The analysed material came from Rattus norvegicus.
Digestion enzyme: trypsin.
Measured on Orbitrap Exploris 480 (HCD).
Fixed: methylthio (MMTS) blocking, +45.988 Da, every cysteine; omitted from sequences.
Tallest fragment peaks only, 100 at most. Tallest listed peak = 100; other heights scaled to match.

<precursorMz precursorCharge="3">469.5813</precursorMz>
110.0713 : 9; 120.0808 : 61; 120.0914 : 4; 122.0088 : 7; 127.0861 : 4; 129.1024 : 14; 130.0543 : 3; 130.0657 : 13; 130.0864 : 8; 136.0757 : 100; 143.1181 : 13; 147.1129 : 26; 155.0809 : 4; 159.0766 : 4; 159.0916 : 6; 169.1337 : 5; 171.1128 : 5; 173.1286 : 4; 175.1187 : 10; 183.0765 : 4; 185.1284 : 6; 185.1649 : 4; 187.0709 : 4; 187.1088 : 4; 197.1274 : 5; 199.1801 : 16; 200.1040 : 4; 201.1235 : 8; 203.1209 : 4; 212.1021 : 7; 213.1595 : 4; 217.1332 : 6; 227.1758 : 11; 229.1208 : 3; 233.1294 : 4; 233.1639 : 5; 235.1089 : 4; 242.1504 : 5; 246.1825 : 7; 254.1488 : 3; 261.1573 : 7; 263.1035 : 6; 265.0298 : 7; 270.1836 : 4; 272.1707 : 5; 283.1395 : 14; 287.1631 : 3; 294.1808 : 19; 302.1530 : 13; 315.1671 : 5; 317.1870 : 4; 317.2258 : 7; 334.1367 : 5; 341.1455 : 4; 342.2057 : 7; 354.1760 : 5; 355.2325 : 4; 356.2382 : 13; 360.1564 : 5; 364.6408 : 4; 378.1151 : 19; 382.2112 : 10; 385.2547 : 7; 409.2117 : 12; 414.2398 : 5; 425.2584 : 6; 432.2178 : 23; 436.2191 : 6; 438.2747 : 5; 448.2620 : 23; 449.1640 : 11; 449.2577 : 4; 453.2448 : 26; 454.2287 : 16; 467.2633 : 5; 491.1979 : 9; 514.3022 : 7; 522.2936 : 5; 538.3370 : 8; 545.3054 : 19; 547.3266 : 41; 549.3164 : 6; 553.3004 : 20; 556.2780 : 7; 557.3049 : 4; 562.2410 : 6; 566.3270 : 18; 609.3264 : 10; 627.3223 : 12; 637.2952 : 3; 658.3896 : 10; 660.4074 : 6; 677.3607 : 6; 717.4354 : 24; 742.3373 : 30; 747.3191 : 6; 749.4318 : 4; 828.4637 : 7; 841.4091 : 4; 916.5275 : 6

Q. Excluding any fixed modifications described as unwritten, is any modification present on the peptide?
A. The answer is no.

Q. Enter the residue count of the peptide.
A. A total of 13 residues.

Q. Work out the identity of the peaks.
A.
147.1129 y1 +K
246.1825 y2 +V
448.2620 y4 +MA
547.3266 y5 +V
660.4074 y6 +I
717.4354 y7 +G
916.5275 y9 +AQ
265.0298 b2 +CD
378.1151 b3 +I
491.1979 b4 +I
562.2410 b5 +A
747.3191 b7 +QG
129.1024 y1-18
130.0864 y1-17
828.4637 y8-17
122.0088 a1

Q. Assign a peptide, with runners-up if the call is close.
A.
* CDIIAQGIVMAVK [confident, 99%]

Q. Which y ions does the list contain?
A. y1, y2, y4, y5, y6, y7 and y9.